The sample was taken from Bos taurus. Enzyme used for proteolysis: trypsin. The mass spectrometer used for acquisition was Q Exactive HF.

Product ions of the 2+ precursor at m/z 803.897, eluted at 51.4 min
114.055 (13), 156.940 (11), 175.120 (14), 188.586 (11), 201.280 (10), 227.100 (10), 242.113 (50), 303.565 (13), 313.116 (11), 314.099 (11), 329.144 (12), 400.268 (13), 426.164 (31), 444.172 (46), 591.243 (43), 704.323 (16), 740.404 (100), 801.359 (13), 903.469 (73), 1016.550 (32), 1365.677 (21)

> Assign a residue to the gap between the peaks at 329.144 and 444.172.
Gap 115.028: aspartate (D), residue mass 115.027.

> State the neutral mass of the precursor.
In daltons, 1605.779, from (m/z − 1.00728) × 2.

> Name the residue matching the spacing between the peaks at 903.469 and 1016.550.
The peaks are 113.081 apart, matching leucine or isoleucine (L/I) with residue mass 113.084.

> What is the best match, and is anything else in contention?
(ac)-AQSDFLYPENPKR (almost certain, 99%)

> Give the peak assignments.
b1 at 114.055, y1 at 175.120, internal PE at 227.100, b2 at 242.113, b3 at 329.144, y3 at 400.268, b4-H2O at 426.164, b4 at 444.172, b5 at 591.243, b6 at 704.323, y6 at 740.404, y7 at 903.469, y8 at 1016.550, y11 at 1365.677